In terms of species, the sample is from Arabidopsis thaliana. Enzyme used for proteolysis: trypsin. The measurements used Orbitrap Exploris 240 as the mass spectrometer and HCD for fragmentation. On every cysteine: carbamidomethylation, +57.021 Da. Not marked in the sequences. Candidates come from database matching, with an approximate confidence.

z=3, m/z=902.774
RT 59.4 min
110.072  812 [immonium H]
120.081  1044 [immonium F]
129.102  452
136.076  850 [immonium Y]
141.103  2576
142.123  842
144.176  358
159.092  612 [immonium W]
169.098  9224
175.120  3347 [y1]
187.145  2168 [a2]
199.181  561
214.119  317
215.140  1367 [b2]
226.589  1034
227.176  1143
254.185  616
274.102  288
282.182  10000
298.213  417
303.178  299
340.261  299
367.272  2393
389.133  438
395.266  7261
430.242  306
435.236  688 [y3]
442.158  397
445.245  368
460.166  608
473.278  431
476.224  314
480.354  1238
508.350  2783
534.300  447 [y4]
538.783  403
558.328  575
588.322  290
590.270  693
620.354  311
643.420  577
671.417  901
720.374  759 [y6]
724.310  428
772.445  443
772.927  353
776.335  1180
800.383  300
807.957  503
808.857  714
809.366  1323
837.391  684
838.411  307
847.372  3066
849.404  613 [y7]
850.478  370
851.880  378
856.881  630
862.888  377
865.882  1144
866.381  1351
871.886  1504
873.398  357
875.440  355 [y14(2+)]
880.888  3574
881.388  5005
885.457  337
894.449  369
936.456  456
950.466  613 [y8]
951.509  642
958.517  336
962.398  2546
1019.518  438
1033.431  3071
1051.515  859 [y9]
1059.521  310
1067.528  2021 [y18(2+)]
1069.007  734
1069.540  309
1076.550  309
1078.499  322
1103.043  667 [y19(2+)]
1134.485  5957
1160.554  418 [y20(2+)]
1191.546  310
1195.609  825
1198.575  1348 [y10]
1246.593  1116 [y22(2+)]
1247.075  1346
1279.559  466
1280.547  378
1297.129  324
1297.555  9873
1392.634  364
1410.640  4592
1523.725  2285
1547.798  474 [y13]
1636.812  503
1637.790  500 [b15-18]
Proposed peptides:
1. ITGDDAPGETW(ox)HIVFTTEGEVPYR, moderate
2. ITGDDAP(ox)GETWHIVFTTEGEVPYR, very low
The fragments leave the site open.